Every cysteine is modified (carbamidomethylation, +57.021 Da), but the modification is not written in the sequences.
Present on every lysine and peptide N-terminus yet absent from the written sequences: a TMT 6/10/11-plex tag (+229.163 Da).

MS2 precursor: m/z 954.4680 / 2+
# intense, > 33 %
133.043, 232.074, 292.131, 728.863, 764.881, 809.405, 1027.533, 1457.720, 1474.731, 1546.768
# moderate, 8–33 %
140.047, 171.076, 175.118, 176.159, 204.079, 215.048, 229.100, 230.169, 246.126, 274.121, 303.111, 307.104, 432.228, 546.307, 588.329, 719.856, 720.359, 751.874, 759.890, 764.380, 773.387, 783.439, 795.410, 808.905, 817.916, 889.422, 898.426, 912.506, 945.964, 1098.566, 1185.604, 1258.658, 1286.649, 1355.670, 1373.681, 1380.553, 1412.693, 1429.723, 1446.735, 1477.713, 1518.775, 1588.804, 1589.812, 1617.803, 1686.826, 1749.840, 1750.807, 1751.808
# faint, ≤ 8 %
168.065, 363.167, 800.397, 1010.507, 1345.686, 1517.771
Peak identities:
m/z 292.131: y2 +CI
m/z 363.167: y3 +A
m/z 432.228: b2 +SD
m/z 588.329: b3 +R
m/z 912.506: b6 +PVQ
m/z 1027.533: b7 +D
m/z 1098.566: b8 +A
m/z 1185.604: b9 +S
m/z 1286.649: b10 +T
m/z 1373.681: b11 +S
m/z 1474.731: b12 +T
m/z 773.387: b13++ +A
m/z 808.905: b14++ +A
m/z 274.121: y2-H2O
m/z 1010.507: b7-NH3
m/z 1355.670: b11-H2O
m/z 728.863: b12-H2O++
m/z 764.380: b13-H2O++
m/z 800.397: b14-NH3++
m/z 1258.658: a10
m/z 1345.686: a11
m/z 1446.735: a12
m/z 204.079: AC-CO internal
m/z 232.074: AC internal
m/z 303.111: AAC internal
m/z 133.043: imm. C(cam)
m/z 230.169: cleaved tag
Potential peptides:
* SDRPVQDASTSTAACI | 99%
Mods: only the fixed ones; Theoretical neutral mass: 1906.9257 Da; Precursor mass error: -2.3 ppm; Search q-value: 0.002; Precursor neutral mass: 1906.921 Da; Order not fixed by the main ion series: S1-D2, P4-Q6, C15-I16

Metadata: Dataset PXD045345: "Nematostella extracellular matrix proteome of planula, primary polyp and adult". Sample organism: Nematostella vectensis. Sample conditions: material: decellularized mesoglea (extracellular matrix). Proteolytic enzyme: trypsin. Measured on Q Exactive.